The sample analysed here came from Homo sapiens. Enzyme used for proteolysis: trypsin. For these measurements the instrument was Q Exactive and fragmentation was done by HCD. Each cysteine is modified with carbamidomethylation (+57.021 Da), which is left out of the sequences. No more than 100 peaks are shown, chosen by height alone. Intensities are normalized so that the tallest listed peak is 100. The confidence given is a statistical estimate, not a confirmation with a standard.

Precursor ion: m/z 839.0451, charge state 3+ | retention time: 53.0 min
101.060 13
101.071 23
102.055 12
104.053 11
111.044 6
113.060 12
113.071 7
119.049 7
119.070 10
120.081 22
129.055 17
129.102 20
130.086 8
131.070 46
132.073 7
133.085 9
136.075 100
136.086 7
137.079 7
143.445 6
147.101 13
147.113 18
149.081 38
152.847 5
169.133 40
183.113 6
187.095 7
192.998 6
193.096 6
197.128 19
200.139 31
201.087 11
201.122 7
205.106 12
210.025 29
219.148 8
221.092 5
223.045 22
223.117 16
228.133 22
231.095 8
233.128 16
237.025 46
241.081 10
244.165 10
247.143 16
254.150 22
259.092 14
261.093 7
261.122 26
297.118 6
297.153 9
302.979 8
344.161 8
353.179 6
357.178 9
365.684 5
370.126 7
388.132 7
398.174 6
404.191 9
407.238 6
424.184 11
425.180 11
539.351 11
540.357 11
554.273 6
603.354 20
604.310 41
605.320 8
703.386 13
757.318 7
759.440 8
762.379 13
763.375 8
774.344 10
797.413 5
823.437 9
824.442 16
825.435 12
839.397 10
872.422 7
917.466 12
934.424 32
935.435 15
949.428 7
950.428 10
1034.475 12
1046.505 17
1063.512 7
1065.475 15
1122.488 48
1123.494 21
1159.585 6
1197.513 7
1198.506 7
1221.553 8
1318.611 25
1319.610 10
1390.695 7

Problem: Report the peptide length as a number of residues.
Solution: It has 23 residues.

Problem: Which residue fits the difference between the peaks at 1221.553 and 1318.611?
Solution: Observed 97.058, residue mass 97.053, matched to proline (P).

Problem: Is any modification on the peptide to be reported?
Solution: Yep: deamidation on N16.

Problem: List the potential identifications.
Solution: NIEGQMTPYYPVGMGN[Deamidated]GTPCSLK
Estimated probability: 98%

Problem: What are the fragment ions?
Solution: imm. Q (101.071); imm. E (102.055); imm. M (104.053); y1-H2O (129.102); y1-NH3 (130.086); imm. Y (136.075); imm. Y iso1 (137.079); y1 (147.113); a2 (200.139); b2 (228.133); internal PVG (254.150); y6²⁺ (353.179); b3 (357.178); internal PYY (424.184); y5 (604.310); b7-NH3 (757.318); y7 (762.379); b7 (774.344); y9 (934.424); y9 iso1 (935.435); y10 (1065.475); y11 (1122.488); y11 iso1 (1123.494); b10 (1197.513); b10 iso1 (1198.506); y12 (1221.553); y13 (1318.611); y13 iso1 (1319.610)

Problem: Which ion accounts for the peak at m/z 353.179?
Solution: m/z 353.179 is identified as y6²⁺, representing the last 6 residues (TPCSLK), charge 2+.

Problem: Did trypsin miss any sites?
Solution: It has none.